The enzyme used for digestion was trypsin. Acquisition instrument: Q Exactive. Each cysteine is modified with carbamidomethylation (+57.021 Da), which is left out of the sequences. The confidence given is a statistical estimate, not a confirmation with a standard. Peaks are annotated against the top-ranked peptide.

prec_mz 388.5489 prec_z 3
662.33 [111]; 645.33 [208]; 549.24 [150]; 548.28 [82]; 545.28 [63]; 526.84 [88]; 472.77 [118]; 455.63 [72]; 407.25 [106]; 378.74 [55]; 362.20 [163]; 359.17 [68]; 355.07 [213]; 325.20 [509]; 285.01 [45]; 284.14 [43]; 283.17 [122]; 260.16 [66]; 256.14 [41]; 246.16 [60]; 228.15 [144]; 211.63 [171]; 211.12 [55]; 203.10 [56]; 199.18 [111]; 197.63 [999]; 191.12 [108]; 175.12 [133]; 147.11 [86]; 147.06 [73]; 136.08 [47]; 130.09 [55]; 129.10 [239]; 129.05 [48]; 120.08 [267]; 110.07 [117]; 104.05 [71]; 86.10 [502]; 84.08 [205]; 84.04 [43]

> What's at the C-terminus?
Residue: lysine (K).

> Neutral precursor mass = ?
Result 1162.625 Da; calc: (m/z − 1.00728) × 3.

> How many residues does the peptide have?
Residue count: 10.

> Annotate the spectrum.
84.04 imm Q-17, 84.08 imm K-17, 129.10 y1-18, 130.09 y1-17, 147.11 y1, 211.12 b2-17, 211.63 b4^2, 228.15 b2, 260.16 b5^2, 325.20 b3, 362.20 y3, 548.28 y4, 645.33 y5, 662.33 PPPPWS internal

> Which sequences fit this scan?
- ARPPPPWSQK (very strong, 99%)

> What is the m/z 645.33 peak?
Assignment for m/z 645.33: y5, i.e. the last 5 residues (PWSQK), charge 1+.